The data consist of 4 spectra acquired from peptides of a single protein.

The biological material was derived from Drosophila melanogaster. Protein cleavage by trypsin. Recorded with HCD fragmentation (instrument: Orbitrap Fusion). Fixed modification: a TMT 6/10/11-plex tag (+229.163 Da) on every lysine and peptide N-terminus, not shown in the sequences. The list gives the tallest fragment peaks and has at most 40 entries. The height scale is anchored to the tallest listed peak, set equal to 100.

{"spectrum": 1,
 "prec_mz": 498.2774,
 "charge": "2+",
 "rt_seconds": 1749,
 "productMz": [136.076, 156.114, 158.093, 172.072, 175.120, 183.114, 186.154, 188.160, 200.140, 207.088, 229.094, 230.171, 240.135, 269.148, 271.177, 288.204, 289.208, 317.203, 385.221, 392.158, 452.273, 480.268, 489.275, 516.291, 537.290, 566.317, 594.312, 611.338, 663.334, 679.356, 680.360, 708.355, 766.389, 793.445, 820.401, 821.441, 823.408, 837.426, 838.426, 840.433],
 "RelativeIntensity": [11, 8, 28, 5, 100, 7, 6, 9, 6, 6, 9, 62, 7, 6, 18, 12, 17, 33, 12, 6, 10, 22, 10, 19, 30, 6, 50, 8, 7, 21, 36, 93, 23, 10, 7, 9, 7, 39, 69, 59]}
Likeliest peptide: SYGGNLR [secure, 99%]
Labelled peaks: 175.120: y1 +R | 288.204: y2 +L | 516.291: y5 +GGN | 679.356: y6 +Y | 317.203: b1 +S | 480.268: b2 +Y | 537.290: b3 +G | 594.312: b4 +G | 708.355: b5 +N | 821.441: b6 +L | 158.093: y1-NH3 | 271.177: y2-NH3 | 385.221: y3-NH3 | 289.208: a1 | 452.273: a2 | 566.317: a4 | 680.360: a5 | 793.445: a6 | 489.275: precursor-H2O(2+) | 172.072: internal GN | 229.094: internal GGN | 392.158: internal YGGN | 136.076: imm Y | 230.171: cleaved tag

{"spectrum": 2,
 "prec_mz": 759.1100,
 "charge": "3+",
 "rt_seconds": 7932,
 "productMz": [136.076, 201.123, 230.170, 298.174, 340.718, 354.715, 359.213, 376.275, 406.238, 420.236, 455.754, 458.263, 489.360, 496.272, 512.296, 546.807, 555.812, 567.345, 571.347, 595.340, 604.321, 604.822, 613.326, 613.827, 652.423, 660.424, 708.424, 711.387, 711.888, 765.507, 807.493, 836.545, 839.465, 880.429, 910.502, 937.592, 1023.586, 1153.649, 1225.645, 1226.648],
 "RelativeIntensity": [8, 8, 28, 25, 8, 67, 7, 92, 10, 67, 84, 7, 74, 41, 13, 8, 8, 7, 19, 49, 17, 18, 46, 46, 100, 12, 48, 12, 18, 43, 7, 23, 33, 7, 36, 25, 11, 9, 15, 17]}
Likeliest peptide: EHVLMALSDITAIYIK [secure, 99%]
Labelled peaks: 376.275: y1 +K | 489.360: y2 +I | 652.423: y3 +Y | 765.507: y4 +I | 836.545: y5 +A | 937.592: y6 +T | 359.213: b1 +E | 496.272: b2 +H | 595.340: b3 +V | 298.174: b3(2+) | 708.424: b4 +L | 354.715: b4(2+) | 839.465: b5 +M | 420.236: b5(2+) | 910.502: b6 +A | 455.754: b6(2+) | 1023.586: b7 +L | 512.296: b7(2+) | 555.812: b8(2+) +S | 1225.645: b9 +D | 613.326: b9(2+) | 546.807: b8-H2O(2+) | 604.321: b9-H2O(2+) | 711.387: b11-H2O(2+) | 567.345: a3 | 201.123: internal LS | 136.076: imm Y | 230.170: cleaved tag | 604.822: b9-H2O(2+) isotope | 613.827: b9(2+) isotope | 711.888: b11-H2O(2+) isotope | 1226.648: b9 isotope

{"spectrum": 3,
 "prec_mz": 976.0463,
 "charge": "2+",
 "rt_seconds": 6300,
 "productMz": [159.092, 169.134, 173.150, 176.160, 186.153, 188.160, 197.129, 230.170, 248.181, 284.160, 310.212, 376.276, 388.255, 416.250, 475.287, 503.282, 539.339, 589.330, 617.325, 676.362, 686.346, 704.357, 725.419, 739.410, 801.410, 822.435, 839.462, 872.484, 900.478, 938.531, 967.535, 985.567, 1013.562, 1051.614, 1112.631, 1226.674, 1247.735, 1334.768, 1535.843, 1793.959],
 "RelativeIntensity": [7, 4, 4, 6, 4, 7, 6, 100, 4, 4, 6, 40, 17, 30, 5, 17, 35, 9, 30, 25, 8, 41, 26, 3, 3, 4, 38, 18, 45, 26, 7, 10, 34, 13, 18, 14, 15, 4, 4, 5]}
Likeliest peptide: WSNSPVIVNWYK [secure, 99%]
Labelled peaks: 376.276: y1 +K | 539.339: y2 +Y | 725.419: y3 +W | 839.462: y4 +N | 938.531: y5 +V | 1051.614: y6 +I | 1247.735: y8 +PV | 1334.768: y9 +S | 1535.843: y11 +SN | 416.250: b1 +W | 503.282: b2 +S | 617.325: b3 +N | 704.357: b4 +S | 801.410: b5 +P | 900.478: b6 +V | 1013.562: b7 +I | 1112.631: b8 +V | 1226.674: b9 +N | 822.435: y4-NH3 | 686.346: b4-H2O | 388.255: a1 | 475.287: a2 | 589.330: a3 | 676.362: a4 | 872.484: a6 | 985.567: a7 | 967.535: precursor-NH3(2+) | 169.134: internal PV-CO | 197.129: internal PV | 284.160: internal SPV | 310.212: internal PVI | 159.092: imm W | 230.170: cleaved tag

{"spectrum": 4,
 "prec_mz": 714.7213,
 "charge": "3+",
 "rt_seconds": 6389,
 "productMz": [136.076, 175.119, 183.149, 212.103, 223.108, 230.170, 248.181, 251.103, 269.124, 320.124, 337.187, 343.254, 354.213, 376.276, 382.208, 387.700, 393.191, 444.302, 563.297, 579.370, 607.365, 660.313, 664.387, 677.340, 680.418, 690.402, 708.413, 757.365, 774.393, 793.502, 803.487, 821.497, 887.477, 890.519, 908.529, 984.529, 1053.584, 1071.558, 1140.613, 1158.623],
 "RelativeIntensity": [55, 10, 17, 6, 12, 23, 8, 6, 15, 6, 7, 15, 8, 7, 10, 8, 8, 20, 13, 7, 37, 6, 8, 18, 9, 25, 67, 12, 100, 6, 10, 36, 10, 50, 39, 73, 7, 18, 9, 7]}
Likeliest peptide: LTYTLSYSPLPNGIMSR [secure, 99%]
Labelled peaks: 175.119: y1 +R | 393.191: y3 +MS | 563.297: y5 +GI | 677.340: y6 +N | 774.393: y7 +P | 387.700: y7(2+) | 887.477: y8 +L | 984.529: y9 +P | 1071.558: y10 +S | 343.254: b1 +L | 444.302: b2 +T | 607.365: b3 +Y | 708.413: b4 +T | 821.497: b5 +L | 908.529: b6 +S | 1158.623: b8 +YS | 660.313: y6-NH3 | 757.365: y7-NH3 | 690.402: b4-H2O | 803.487: b5-H2O | 890.519: b6-H2O | 1053.584: b7-H2O | 1140.613: b8-H2O | 579.370: a3 | 680.418: a4 | 793.502: a5 | 212.103: internal PN | 223.108: internal SY-CO | 251.103: internal SY | 269.124: internal PNG | 382.208: internal LPNG | 136.076: imm Y | 230.170: cleaved tag

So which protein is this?
Terribly reduced optic lobes, isoform BD (trol, A0ACD4DAU3).